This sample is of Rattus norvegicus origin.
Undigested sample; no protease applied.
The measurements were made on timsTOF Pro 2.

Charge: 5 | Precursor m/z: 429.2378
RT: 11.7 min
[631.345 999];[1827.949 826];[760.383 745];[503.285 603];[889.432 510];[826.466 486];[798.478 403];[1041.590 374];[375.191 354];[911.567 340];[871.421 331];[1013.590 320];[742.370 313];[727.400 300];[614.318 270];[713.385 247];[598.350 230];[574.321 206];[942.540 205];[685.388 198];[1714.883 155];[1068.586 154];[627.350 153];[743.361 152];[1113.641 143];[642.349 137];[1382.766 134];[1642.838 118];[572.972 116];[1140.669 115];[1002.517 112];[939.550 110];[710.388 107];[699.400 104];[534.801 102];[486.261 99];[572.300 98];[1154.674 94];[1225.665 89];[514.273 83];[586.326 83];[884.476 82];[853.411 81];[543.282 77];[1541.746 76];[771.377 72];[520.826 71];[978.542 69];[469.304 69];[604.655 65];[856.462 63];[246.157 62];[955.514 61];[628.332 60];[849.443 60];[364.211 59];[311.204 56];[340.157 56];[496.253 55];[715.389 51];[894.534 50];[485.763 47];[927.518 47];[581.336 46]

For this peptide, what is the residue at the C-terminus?
That is arginine (R).

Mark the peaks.
y2 at 246.157 | y3 at 375.191 | y4-NH3 at 486.261 | y4 at 503.285 | int KREE at 543.282 | y15 3+ at 572.300 | y5 at 574.321 | y6-NH3 at 614.318 | b11 2+ at 627.350 | y6 at 631.345 | y7-H2O at 742.370 | y7-NH3 at 743.361 | y7 at 760.383 | y15-NH3 2+ at 849.443 | y8-H2O at 871.421 | b16 2+ at 884.476 | y8 at 889.432 | b8-H2O at 894.534 | y17 2+ at 978.542 | y9 at 1002.517 | a9 at 1013.590 | b9 at 1041.590 | b10 at 1140.669 | b12 at 1382.766 | y15 at 1714.883 | y16 at 1827.949

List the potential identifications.
VSKLAKREEVLEEGAKEAR
Estimated confidence: 99%

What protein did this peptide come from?
Microtubule-associated protein 1A (Map1a, P34926), residues 331 to 349; it is shared, with other genes numbering 2.

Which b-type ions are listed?
b9, b10, b11, b12 and b16.